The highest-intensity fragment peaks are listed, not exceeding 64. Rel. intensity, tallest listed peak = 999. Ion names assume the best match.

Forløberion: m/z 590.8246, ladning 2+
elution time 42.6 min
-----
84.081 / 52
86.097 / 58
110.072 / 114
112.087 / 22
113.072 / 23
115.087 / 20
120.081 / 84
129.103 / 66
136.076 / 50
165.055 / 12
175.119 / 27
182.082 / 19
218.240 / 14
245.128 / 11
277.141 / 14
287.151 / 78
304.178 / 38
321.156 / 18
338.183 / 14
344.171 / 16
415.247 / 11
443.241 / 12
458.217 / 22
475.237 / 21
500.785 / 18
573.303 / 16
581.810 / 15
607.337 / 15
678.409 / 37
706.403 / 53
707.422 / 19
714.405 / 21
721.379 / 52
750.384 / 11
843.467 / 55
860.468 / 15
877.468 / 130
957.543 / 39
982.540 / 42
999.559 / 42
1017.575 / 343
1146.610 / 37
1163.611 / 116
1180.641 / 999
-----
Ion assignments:
182.082: y1 +Y
338.183: y2 +R
475.237: y3 +H
721.379: y5 +FV
877.468: y7 +GV
304.178: b2 +FR
607.337: b5 +GVF
706.403: b6 +V
843.467: b7 +H
999.559: b8 +R
321.156: y2-17
458.217: y3-17
287.151: b2-17
344.171: b3-17
443.241: b4-17
982.540: b8-17
678.409: a6
581.810: p-18^2
1180.641: p
110.072: imm(H)
112.087: imm(R-17)
120.081: imm(F)
136.076: imm(Y)
Best candidate: FRGVFVHRY, probability 0.99
Modifications: none
Molecular formula: C57H81N17O11
Intensity explained: 67%
Bond coverage: 6 of 8
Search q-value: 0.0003
Protein match: Cohesin subunit SA-3 (STAG3, Q9UJ98)
Precursor neutral mass: 1179.635 Da

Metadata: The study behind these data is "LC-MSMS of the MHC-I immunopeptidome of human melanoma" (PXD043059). In terms of species, the sample is from Homo sapiens. The sample: extract: MHC class I immunoprecipitated peptides. Proteolytic digestion was not part of the sample preparation. Acquisition instrument: orbitrap.